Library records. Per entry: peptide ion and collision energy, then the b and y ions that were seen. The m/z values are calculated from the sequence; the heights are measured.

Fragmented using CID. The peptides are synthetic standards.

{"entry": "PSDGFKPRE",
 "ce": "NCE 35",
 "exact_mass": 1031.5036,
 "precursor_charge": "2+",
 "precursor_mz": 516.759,
 "mass_to_charge": [185.092, 265.158, 300.119, 304.162, 338.692, 357.140, 367.203, 401.214, 424.717, 443.233, 468.233, 504.209, 529.309, 632.304, 676.378, 733.399, 848.426],
 "RelativeIntensity": [50, 30, 80, 30, 40, 290, 1000, 740, 350, 150, 40, 70, 350, 20, 160, 250, 110],
 "ann": ["b2", "y4(2+)", "b3", "y2", "y5(2+)", "b4", "y6(2+)", "y3", "y7(2+)", "b8(2+)", "y8(2+)", "b5", "y4", "b6", "y5", "y6", "y7"]}

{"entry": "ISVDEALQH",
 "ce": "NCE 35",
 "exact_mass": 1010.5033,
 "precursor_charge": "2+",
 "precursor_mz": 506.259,
 "mass_to_charge": [156.077, 201.123, 284.135, 300.192, 397.219, 406.201, 415.219, 449.717, 468.257, 544.261, 597.299, 615.298, 712.326, 728.383, 811.394, 856.441, 898.427],
 "RelativeIntensity": [70, 340, 50, 30, 270, 300, 180, 70, 310, 50, 390, 60, 830, 30, 1000, 50, 360],
 "ann": ["y1", "b2", "y2", "b3", "y3", "y7(2+)", "b4", "y8(2+)", "y4", "b5", "y5", "b6", "y6", "b7", "y7", "b8", "y8"]}

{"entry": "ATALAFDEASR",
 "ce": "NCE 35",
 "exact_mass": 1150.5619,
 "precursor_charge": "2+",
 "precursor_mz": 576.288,
 "mass_to_charge": [173.092, 175.119, 244.129, 262.151, 333.188, 357.213, 428.250, 454.727, 462.231, 490.246, 540.770, 690.346, 724.326, 795.363, 819.388, 890.425, 908.447, 977.457, 979.484],
 "RelativeIntensity": [10, 30, 60, 90, 90, 160, 310, 50, 620, 170, 40, 60, 1000, 780, 50, 100, 160, 50, 120],
 "ann": ["b2", "y1", "b3", "y2", "y3", "b4", "b5", "y8(2+)", "y4", "y9(2+)", "y10(2+)", "b7", "y6", "y7", "b8", "b9", "y8", "b10", "y9"]}

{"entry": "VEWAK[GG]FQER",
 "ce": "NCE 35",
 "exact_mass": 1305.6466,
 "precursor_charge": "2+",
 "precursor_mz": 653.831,
 "mass_to_charge": [229.118, 304.162, 411.217, 415.198, 432.220, 446.735, 486.235, 539.775, 579.289, 604.296, 728.373, 821.426, 875.441, 892.464, 1003.500, 1078.543, 1132.542],
 "RelativeIntensity": [40, 70, 20, 80, 100, 20, 80, 1000, 330, 60, 150, 240, 60, 200, 50, 130, 40],
 "ann": ["b2", "y2", "y5(2+)", "b3", "y3", "y6(2+)", "b4", "y7(2+)", "y4", "y8(2+)", "b5", "y5", "b6", "y6", "b7", "y7", "b8"]}

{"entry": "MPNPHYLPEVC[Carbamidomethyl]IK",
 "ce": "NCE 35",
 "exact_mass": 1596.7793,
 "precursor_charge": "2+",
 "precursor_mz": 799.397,
 "mass_to_charge": [229.101, 260.197, 343.143, 370.663, 373.199, 420.228, 440.196, 511.273, 519.296, 540.253, 577.255, 579.802, 589.787, 628.329, 648.339, 669.802, 685.350, 726.344, 733.877, 740.318, 745.391, 853.403, 858.475, 950.455, 1021.539, 1079.498, 1158.598, 1178.566, 1255.650, 1338.597, 1369.693, 1451.681, 1466.746],
 "RelativeIntensity": [10, 40, 120, 10, 10, 120, 20, 70, 280, 90, 120, 940, 40, 950, 30, 190, 190, 80, 480, 330, 1000, 490, 730, 20, 700, 250, 150, 200, 670, 120, 80, 120, 10],
 "ann": ["b2", "y2", "b3", "b6(2+)", "y6(2+)", "y3", "b4", "y8(2+)", "y4", "b9(2+)", "b5", "y9(2+)", "b10(2+)", "y10(2+)", "y5", "b11(2+)", "y11(2+)", "b12(2+)", "y12(2+)", "b6", "y6", "b7", "y7", "b8", "y8", "b9", "y9", "b10", "y10", "b11", "y11", "b12", "y12"]}

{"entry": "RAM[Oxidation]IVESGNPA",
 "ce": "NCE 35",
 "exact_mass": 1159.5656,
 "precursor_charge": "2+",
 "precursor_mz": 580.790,
 "mass_to_charge": [187.108, 301.151, 445.204, 487.740, 488.265, 536.266, 574.247, 587.333, 673.315, 716.376, 803.408, 860.429, 974.472, 1004.472],
 "RelativeIntensity": [260, 10, 70, 40, 50, 130, 40, 80, 20, 120, 30, 30, 1000, 20],
 "ann": ["y2", "y3", "y5", "b9(2+)", "b4", "b10(2+)", "y6", "b5", "y7", "b6", "b7", "b8", "b9", "y10"]}

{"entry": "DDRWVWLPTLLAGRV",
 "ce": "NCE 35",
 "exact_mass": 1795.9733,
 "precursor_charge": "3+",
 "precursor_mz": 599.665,
 "mass_to_charge": [274.187, 314.711, 331.209, 402.246, 413.761, 429.698, 470.303, 486.240, 515.330, 534.767, 563.343, 573.242, 585.291, 628.414, 641.833, 672.310, 698.375, 729.462, 733.893, 762.404, 826.515, 840.454, 841.480, 858.389, 939.599, 971.473],
 "RelativeIntensity": [27, 13, 573, 520, 947, 133, 147, 880, 533, 80, 27, 27, 40, 160, 360, 107, 453, 53, 773, 67, 480, 1000, 200, 213, 27, 773],
 "ann": ["y2", "y6(2+)", "y3", "y4", "y8(2+)", "b6(2+)", "y9(2+)", "b7(2+)", "y5", "b8(2+)", "y10(2+)", "b4", "b9(2+)", "y6", "b10(2+)", "b5", "b11(2+)", "y7", "b12(2+)", "b13(2+)", "y8", "b14(2+)", "y14(2+)", "b6", "y9", "b7"]}

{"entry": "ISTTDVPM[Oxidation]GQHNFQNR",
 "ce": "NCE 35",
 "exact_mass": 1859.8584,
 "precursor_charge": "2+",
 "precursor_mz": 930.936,
 "mass_to_charge": [417.220, 500.739, 518.246, 564.289, 574.257, 592.274, 617.314, 622.783, 672.317, 678.332, 729.831, 780.355, 815.391, 830.878, 874.394, 943.449, 1000.471, 1046.482, 1147.506, 1183.541, 1244.559, 1297.584, 1343.627, 1444.653, 1572.711, 1686.754],
 "RelativeIntensity": [36, 55, 55, 109, 36, 18, 73, 364, 527, 164, 55, 91, 182, 127, 55, 18, 127, 36, 36, 73, 1000, 55, 91, 36, 18, 18],
 "ann": ["y3", "y8(2+)", "b5", "y4", "y9(2+)", "b11(2+)", "b6", "y10(2+)", "y11(2+)", "y5", "y12(2+)", "y13(2+)", "y6", "y14(2+)", "y15(2+)", "y7", "y8", "b10", "y9", "b11", "y10", "b12", "y11", "b13", "b14", "b15"]}

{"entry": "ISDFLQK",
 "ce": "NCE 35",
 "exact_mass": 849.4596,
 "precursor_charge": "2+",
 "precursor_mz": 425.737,
 "mass_to_charge": [147.113, 201.123, 275.171, 316.150, 325.679, 369.195, 388.255, 463.219, 535.324, 576.303, 650.351, 704.361, 737.383],
 "RelativeIntensity": [40, 300, 40, 30, 10, 40, 70, 40, 110, 40, 1000, 120, 900],
 "ann": ["y1", "b2", "y2", "b3", "y5(2+)", "y6(2+)", "y3", "b4", "y4", "b5", "y5", "b6", "y6"]}